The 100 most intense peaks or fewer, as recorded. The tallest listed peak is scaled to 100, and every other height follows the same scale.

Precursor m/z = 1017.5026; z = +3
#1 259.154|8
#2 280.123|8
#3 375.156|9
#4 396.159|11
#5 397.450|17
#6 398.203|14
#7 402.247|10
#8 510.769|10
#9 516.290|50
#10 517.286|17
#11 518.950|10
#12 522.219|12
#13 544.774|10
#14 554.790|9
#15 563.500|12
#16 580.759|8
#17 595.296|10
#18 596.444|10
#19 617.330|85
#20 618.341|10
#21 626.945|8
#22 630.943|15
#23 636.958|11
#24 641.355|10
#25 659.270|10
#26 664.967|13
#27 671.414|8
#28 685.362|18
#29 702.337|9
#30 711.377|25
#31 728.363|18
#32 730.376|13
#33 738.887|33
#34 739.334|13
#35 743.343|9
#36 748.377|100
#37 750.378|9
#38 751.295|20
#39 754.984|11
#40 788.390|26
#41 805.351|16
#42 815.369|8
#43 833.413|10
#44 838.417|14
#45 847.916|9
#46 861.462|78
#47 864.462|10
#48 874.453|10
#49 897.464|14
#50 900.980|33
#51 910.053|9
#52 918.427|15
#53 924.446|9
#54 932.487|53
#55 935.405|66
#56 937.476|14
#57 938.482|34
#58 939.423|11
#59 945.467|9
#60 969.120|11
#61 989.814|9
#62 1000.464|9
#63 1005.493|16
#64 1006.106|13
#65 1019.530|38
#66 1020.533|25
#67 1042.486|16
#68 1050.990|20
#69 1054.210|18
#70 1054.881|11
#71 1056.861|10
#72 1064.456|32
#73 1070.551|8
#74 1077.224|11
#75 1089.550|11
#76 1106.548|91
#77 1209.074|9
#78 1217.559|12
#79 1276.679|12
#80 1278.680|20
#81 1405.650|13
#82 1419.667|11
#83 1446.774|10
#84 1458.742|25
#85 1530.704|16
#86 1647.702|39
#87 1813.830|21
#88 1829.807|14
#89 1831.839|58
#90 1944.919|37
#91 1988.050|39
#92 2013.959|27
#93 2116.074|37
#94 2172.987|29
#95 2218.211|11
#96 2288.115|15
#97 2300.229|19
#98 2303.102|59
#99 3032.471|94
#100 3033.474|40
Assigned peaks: 402.247 -> y3, 516.290 -> y4, 522.219 -> b5, 544.774 -> y10-H2O++, 617.330 -> y5, 730.376 -> y6-H2O, 748.377 -> y6, 751.295 -> b7, 861.462 -> y7, 864.462 -> y17-H2O++, 932.487 -> y8, 935.405 -> b9, 937.476 -> y18++, 1019.530 -> y9, 1020.533 -> y9 isotope, 1064.456 -> b10, 1089.550 -> y10-NH3, 1106.548 -> y10, 1276.679 -> y12, 1419.667 -> b13, 1458.742 -> y14-NH3, 1813.830 -> b18-H2O, 1831.839 -> b18, 1944.919 -> b19, 2013.959 -> b20-H2O, 2116.074 -> y20, 2172.987 -> b22-NH3, 2300.229 -> y22, 2303.102 -> b23
Best hit: YSGDVDNAIELQNGVAQGLSSAIMTNNLR [0.99]
Mods: none
Formula: C127H208N38O47S
Calculated monoisotopic mass: 3049.4775 Da
Precursor mass error: +2.8 ppm
Explained intensity: 49%
Cleavages seen: 16 of 28
Protein match: aldehyde dehydrogenase (NAD(+)) (SAMN05444388_101725, A0A1M6QA88)
Location: 414-442

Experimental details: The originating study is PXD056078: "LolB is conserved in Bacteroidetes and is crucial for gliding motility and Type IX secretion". The sample analysed here came from Flavobacterium johnsoniae. Protease: trypsin. The spectra were recorded on timsTOF Pro.